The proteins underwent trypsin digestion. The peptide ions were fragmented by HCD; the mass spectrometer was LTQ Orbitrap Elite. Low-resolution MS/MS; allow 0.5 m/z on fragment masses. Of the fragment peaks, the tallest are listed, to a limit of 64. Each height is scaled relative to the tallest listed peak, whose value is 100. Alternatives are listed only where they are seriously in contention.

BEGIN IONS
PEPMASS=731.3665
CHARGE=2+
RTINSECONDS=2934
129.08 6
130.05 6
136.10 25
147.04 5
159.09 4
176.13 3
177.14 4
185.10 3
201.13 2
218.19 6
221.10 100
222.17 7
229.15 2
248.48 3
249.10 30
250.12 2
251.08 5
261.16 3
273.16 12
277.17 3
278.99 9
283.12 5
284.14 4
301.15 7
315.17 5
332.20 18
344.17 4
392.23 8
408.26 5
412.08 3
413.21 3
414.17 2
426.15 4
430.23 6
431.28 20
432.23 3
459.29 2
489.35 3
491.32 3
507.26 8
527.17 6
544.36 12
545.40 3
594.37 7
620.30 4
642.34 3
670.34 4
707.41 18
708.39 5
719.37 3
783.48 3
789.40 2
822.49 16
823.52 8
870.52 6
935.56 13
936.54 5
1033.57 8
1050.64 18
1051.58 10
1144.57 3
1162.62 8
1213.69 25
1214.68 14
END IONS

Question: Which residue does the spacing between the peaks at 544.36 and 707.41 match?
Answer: The separation is 163.05, consistent with tyrosine (Y) at residue mass 163.06.

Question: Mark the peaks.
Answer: y1-H2O = 129.08; imm Y = 136.10; y1 = 147.04; y2-NH3 = 201.13; y2 = 218.19; a2 = 221.10; b2 = 249.10; y3-NH3 = 315.17; y3 = 332.20; y4-H2O = 413.21; y4 = 431.28; y4 iso1 = 432.23; b4 = 527.17; y5 = 544.36; y5 iso1 = 545.40; y6 = 707.41; y6 iso1 = 708.39; y7 = 822.49; y7 iso1 = 823.52; y8 = 935.56; y8 iso1 = 936.54; y9-NH3 = 1033.57; y9 = 1050.64; y9 iso1 = 1051.58; y10 = 1213.69; y10 iso1 = 1214.68

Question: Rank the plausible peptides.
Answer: TFYDLDYIVNAK, probability 0.99

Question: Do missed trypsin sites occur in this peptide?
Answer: The peptide contains none.

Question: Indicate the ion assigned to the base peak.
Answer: m/z 221.10 is assigned as a2, that is, the first 2 residues (TF), charge 1+, minus CO.

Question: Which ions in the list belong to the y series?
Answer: y1, y2, y3, y4, y5, y6, y7, y8, y9 and y10.

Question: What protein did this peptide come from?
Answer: NAD-dependent protein deacetylase (cobB, B8I377, Ruminiclostridium cellulolyticum), residues 134 to 145.